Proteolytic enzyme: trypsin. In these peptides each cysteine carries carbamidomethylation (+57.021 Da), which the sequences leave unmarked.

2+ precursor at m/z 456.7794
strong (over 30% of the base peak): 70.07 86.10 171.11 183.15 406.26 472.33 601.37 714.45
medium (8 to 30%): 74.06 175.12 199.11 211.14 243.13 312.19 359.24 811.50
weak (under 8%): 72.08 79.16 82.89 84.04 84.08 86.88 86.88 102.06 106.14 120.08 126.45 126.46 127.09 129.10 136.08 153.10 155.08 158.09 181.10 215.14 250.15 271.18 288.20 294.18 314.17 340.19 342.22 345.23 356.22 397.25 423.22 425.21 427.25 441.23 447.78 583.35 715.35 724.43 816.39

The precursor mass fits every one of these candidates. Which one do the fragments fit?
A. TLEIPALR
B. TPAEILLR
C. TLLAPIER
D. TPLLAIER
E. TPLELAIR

Option E: TPLELAIR.

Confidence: very strong, 99%
Interpreted peaks: 70.07 [P immonium] | 74.06 [a1] | 84.04 [E-H2O immonium] | 86.10 [L/I immonium] | 102.06 [E immonium] | 158.09 [y1-NH3] | 171.11 [a2] | 175.12 [y1] | 181.10 [b2-H2O] | 183.15 [int PL-CO] | 199.11 [b2] | 211.14 [int PL] | 215.14 [int LE-CO] | 243.13 [int LE] | 271.18 [y2-NH3] | 288.20 [y2] | 294.18 [b3-H2O] | 312.19 [b3] | 314.17 [int ELA] | 340.19 [int PLE] | 342.22 [y3-NH3] | 356.22 [int LEL] | 359.24 [y3] | 397.25 [y7-H2O^2+] | 406.26 [y7^2+] | 423.22 [b4-H2O] | 427.25 [int LELA] | 441.23 [b4] | 447.78 [prec-H2O^2+] | 472.33 [y4] | 583.35 [y5-H2O] | 601.37 [y5] | 714.45 [y6] | 811.50 [y7]